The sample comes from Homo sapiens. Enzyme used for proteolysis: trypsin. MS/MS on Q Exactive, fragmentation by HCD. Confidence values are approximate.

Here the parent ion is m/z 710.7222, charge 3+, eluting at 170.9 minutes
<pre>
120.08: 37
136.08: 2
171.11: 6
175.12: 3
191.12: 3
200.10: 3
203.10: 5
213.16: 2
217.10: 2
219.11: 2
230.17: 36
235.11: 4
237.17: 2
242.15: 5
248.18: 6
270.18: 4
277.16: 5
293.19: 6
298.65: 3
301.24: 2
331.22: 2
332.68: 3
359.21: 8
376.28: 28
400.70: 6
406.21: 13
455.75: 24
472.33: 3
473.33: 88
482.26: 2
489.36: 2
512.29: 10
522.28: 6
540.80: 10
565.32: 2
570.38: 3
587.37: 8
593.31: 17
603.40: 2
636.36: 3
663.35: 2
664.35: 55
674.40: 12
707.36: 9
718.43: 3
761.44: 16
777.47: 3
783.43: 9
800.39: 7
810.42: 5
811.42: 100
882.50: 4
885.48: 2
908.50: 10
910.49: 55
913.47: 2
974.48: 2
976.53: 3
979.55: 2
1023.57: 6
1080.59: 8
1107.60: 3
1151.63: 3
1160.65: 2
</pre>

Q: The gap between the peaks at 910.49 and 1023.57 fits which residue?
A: For a gap of 113.08, the match is leucine or isoleucine (L/I), with residue mass 113.08.

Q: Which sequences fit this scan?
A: (+229.16)-EYAAFVLGAAFSSNPK(+229.16)
Chance of being right: 0.90

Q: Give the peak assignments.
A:
mz,ion
811.42,b5
473.33,y2
664.35,b4
910.49,b6
120.08,imm F
230.17,whole tag
376.28,y1
593.31,b3
761.44,y5
674.40,y4
908.50,y6
783.43,a5
1080.59,b8
359.21,b1
587.37,y3
171.11,LG internal
522.28,b2
1023.57,b7
242.15,LGA internal
882.50,a6
270.18,VLG internal
235.11,YA internal
1107.60,y9
1151.63,b9
191.12,AF-CO internal
200.10,GAA internal
636.36,a4
331.22,a1
219.11,AF internal
237.17,y2++
565.32,a3
136.08,imm Y
979.55,y7
213.16,VL internal

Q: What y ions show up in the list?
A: y1, y2, y3, y4, y5, y6, y7 and y9.